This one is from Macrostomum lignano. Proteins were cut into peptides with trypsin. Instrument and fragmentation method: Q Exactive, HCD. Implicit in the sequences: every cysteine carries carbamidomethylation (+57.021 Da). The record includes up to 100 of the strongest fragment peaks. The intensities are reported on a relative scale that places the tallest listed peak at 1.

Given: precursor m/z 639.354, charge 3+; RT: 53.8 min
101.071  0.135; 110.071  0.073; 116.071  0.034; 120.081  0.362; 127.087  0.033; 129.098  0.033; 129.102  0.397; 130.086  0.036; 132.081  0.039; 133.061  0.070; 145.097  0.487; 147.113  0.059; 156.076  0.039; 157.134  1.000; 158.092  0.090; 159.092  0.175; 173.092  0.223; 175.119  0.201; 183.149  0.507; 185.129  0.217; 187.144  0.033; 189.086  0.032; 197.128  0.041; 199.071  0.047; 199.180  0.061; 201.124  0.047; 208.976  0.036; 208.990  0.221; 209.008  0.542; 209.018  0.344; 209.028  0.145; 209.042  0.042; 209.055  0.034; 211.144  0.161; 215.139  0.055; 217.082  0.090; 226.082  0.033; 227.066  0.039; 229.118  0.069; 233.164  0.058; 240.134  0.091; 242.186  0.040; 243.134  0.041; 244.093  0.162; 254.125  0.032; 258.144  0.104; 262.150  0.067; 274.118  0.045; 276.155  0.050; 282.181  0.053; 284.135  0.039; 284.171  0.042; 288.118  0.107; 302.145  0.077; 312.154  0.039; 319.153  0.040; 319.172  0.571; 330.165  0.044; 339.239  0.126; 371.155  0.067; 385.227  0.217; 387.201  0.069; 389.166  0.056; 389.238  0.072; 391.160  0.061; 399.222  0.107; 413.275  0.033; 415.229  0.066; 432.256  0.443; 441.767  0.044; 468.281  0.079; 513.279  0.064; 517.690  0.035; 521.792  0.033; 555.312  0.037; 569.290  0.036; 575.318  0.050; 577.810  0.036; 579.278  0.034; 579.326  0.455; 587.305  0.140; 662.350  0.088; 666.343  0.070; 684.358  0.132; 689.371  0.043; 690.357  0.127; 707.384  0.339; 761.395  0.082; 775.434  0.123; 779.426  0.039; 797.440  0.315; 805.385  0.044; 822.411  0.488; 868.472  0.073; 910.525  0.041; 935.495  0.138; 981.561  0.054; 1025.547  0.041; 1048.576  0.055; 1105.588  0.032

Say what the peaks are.
175.119 [y(1) +R]; 262.150 [y(2) +S]; 319.172 [y(3) +G]; 432.256 [y(4) +L]; 579.326 [y(5) +F]; 707.384 [y(6) +Q]; 822.411 [y(7) +D]; 935.495 [y(8) +I]; 1048.576 [y(9) +I]; 761.395 [y(13)(2+)]; 185.129 [b(2) +AL]; 282.181 [b(3) +P]; 868.472 [b(8)]; 981.561 [b(9) +I]; 158.092 [y(1)-NH3]; 302.145 [y(3)-NH3]; 415.229 [y(4)-NH3]; 689.371 [y(6)-H2O]; 690.357 [y(6)-NH3]; 805.385 [y(7)-NH3]; 157.134 [a(2)]; 240.134 [LGS-H2O internal]; 258.144 [LGS internal]; 312.154 [SEI-H2O internal]; 330.165 [SEI internal]; 339.239 [PIK internal]; 391.160 [DQF internal]; 468.281 [PIKE internal]; 555.312 [PIKES internal]; 684.358 [PIKESE internal]; 101.071 [imm(Q)]; 120.081 [imm(F)]

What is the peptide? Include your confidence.
ALPIKESEIIDQFLGSR
Posterior probability: 0.99